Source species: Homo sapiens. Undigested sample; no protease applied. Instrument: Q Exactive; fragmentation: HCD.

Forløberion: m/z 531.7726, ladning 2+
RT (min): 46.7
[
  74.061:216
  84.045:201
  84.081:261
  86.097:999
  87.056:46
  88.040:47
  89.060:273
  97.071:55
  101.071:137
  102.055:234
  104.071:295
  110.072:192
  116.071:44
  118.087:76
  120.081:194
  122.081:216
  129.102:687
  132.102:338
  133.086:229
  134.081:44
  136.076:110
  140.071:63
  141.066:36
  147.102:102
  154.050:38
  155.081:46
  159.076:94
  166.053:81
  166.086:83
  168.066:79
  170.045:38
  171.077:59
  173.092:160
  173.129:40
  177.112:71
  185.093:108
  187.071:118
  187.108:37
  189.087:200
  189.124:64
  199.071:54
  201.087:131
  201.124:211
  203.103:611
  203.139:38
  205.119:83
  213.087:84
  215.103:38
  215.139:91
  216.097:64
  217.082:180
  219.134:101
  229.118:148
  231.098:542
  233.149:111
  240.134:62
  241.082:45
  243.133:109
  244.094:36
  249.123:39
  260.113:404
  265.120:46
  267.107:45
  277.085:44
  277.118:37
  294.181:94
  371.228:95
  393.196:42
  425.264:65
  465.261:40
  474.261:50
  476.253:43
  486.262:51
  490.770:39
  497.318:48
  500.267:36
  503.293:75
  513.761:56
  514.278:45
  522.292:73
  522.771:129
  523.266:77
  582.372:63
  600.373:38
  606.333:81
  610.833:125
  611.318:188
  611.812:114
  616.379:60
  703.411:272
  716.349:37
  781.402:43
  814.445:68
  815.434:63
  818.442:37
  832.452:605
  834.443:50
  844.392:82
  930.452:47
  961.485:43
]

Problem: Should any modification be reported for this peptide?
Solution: No modifications to list.

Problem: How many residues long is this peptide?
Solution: 9 residues long.

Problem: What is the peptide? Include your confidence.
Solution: TEESLRQSL
Confidence in the match: 99%

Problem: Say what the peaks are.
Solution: 74.061 (a1); 84.045 (imm(E-H2O)); 86.097 (imm(L/I)); 101.071 (imm(Q)); 102.055 (imm(E)); 132.102 (y1); 201.124 (y2-H2O); 203.103 (a2); 213.087 (b2-H2O); 219.134 (y2); 231.098 (b2); 486.262 (y4-NH3); 503.293 (y4); 522.771 (prec-H2O^2+); 523.266 (prec-NH3^2+); 616.379 (y5); 703.411 (y6); 814.445 (y7-H2O); 832.452 (y7)

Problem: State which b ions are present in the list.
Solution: b2.